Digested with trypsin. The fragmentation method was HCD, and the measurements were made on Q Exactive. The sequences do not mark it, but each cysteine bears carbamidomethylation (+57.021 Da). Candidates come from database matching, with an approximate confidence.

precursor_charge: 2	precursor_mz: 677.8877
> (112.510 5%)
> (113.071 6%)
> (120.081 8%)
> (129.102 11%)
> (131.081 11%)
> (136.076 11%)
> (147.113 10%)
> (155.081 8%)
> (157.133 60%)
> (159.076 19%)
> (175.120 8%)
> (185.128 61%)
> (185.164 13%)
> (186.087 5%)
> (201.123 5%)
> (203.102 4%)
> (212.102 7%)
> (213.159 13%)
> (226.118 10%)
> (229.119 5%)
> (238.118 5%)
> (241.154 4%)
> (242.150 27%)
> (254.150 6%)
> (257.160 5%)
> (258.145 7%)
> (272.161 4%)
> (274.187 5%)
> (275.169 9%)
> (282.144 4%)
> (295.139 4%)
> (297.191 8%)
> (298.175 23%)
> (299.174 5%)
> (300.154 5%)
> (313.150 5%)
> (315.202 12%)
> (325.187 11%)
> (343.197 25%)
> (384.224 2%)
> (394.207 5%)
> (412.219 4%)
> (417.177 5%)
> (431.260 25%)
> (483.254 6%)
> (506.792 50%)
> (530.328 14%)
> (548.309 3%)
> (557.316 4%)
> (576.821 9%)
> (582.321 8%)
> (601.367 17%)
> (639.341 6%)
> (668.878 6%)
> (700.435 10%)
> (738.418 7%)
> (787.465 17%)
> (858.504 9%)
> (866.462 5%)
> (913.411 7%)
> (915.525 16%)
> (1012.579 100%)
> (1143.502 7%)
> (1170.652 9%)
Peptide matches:
  ALGTPGASVAVGVQK (confidence 99%)
Elemental formula: C59H103N17O19
Calculated monoisotopic mass: 1353.7616 Da
Precursor error: -0.6 ppm
Matched intensity: 75%
Backbone bonds with an ion: 12 of 14
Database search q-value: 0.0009
Termini: one end was not made by the enzyme
Residues whose order the peaks leave open: A1-L2, G12-V13
Fragment assignments: {"1012.579": "y11", "185.128": "b2", "157.133": "a2", "506.792": "y11++", "242.150": "b3", "343.197": "b4", "431.260": "y4", "159.076": "GT internal", "787.465": "y8", "601.367": "y6", "915.525": "y10", "530.328": "y5", "315.202": "a4", "129.102": "y1-H2O", "325.187": "b4-H2O", "131.081": "GT-CO internal", "147.113": "y1", "226.118": "PGA internal", "700.435": "y7", "275.169": "y2", "576.821": "y13-H2O++", "1170.652": "y13", "858.504": "y9", "155.081": "PG internal", "258.145": "y2-NH3", "254.150": "LGT-H2O internal", "668.878": "prec-H2O++", "483.254": "PGASVA internal", "313.150": "GTPG internal", "257.160": "y2-H2O", "272.161": "LGT internal", "412.219": "PGASV internal", "557.316": "y12++", "548.309": "y12-H2O++", "384.224": "VGVQ internal"}